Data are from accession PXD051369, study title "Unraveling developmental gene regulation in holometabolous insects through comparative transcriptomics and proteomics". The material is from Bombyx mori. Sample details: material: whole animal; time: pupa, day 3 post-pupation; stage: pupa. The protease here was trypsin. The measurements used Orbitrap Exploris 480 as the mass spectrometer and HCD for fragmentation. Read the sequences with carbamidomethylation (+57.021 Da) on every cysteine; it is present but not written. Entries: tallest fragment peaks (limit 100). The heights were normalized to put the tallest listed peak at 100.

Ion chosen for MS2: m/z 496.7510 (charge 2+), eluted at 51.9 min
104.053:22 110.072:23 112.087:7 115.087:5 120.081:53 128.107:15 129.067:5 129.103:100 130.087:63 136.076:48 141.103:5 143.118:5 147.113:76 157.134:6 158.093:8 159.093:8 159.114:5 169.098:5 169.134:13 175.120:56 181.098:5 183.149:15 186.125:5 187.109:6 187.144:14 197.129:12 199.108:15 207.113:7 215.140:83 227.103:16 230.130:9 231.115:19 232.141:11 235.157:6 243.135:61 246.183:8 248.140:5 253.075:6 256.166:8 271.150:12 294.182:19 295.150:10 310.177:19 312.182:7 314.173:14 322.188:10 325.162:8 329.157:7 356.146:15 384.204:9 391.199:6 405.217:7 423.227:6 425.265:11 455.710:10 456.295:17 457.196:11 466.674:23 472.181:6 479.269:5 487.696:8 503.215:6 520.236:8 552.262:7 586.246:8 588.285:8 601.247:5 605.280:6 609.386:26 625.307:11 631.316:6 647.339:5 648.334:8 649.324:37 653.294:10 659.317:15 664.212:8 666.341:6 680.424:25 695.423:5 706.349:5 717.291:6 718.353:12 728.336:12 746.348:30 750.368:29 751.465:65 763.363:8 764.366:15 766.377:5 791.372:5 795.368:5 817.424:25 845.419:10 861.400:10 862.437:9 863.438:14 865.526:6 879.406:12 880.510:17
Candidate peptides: {"IETPEEFK": "99%"}
Modified residues: none; Precursor error: +1.2 ppm; Share of listed intensity explained: 38%; Protein match: PSP proline-rich domain-containing protein (A0A8R1WFC0); Taxon: Bombyx mori; Neutral mass: 991.487 Da; Residues the ladder does not order: none
Annotation: {"120.08": "Imm-F", "129.10": "y1-H2O", "130.09": "y1-NH3", "147.11": "y1", "215.14": "a2", "243.14": "b2", "294.18": "y2", "325.16": "y5(2+)", "356.15": "internal PEE", "405.22": "y3-H2O", "423.23": "y3", "457.20": "internal ETPE", "503.22": "internal PEEF", "552.26": "y4", "631.32": "y5-H2O", "649.32": "y5", "750.37": "y6", "861.40": "y7-H2O", "879.41": "y7"}
Probable second peptide in the scan: LEAALALHR [z=2] - y1 175.12, y2 312.18, b3 314.17, y3 425.27, y5 609.39, y6 680.42, y7 751.47